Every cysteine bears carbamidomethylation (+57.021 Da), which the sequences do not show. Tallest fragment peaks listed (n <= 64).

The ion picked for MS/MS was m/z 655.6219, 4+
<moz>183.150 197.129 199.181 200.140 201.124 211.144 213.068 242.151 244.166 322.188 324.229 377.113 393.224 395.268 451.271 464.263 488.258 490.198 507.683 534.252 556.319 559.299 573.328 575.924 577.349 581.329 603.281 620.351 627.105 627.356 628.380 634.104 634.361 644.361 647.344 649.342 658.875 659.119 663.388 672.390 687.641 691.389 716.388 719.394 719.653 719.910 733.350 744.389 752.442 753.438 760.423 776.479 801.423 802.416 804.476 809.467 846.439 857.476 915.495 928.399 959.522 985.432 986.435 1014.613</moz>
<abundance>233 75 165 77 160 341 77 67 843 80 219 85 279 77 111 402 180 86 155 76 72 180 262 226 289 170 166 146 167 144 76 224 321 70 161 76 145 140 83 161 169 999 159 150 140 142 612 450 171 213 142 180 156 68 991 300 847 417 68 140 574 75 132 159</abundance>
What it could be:
1) ALHAAIGGIPLLAGEYIILCSEIPK | secure, 99%
Chemical formula: C121H199N29O33S | Monoisotopic mass: 2618.4506 Da | Error: +3.0 ppm | Protein match: Napsin-A (NAPSA, O96009) | Residues: 298-322 | Protein's organism: Homo sapiens | Residues the ladder does not order: A1-H3, L12-G14, E15-I17, S21-I23, P24-K25
Fragment assignments: 183.150 [int IP-CO]; 211.144 [int IP]; 242.151 [int AIG]; 244.166 [y2]; 322.188 [b3]; 324.229 [int IPL]; 377.113 [int CSE]; 393.224 [b4]; 395.268 [int PLLA]; 451.271 [b10++]; 464.263 [b5]; 490.198 [int LCSE]; 573.328 [y5]; 577.349 [b6]; 581.329 [int PLLAGE]; 628.380 [b14++]; 634.361 [b7]; 691.389 [b8]; 733.350 [y6]; 776.479 [a9]; 804.476 [b9]; 846.439 [y7]; 959.522 [y8]; 1014.613 [b11]

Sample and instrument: The biological source of the sample is Homo sapiens. The sample: material: lung tissue; clinical group: lung adenocarcinoma tumor; method: nanoLC-MS/MS, Q Exactive Plus, data-dependent, label-free. Proteolysis was carried out with trypsin. Frag. method: HCD.